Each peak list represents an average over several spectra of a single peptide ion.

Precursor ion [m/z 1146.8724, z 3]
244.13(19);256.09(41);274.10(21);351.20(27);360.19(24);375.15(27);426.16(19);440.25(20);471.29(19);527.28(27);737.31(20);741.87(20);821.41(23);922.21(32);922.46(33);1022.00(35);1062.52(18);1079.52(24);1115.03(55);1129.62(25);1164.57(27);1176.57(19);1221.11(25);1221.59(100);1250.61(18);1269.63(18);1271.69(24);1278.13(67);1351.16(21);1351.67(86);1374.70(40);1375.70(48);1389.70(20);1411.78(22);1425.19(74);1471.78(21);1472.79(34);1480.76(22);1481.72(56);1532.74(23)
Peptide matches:
  DSATSQFFINVADN(deam)AFLDHGQRDFGYAVFGK, good, 90%
Theoretical neutral mass: 3437.5953 Da | Bond coverage: 12 of 30 | Protein: Peptidyl-prolyl cis-trans isomerase A (ppiA, P0AFL3) | Taxon: Escherichia coli
Peak assignments:
* 1221.59 = y22 2+
* 1351.67 = y24 2+
* 1425.19 = y25 2+
* 1278.13 = y23 2+
* 1481.72 = y13
* 1115.03 = y20 2+
* 256.09 = b3-H2O
* 1022.00 = y18 2+
* 375.15 = b4
* 351.20 = y3
* 1164.57 = y21 2+
* 1079.52 = y19 2+
* 1532.74 = y27 2+
* 274.10 = b3
* 737.31 = b7
* 1269.63 = y11-H2O

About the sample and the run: The sample was taken from Escherichia coli. Method used for fragmentation: HCD.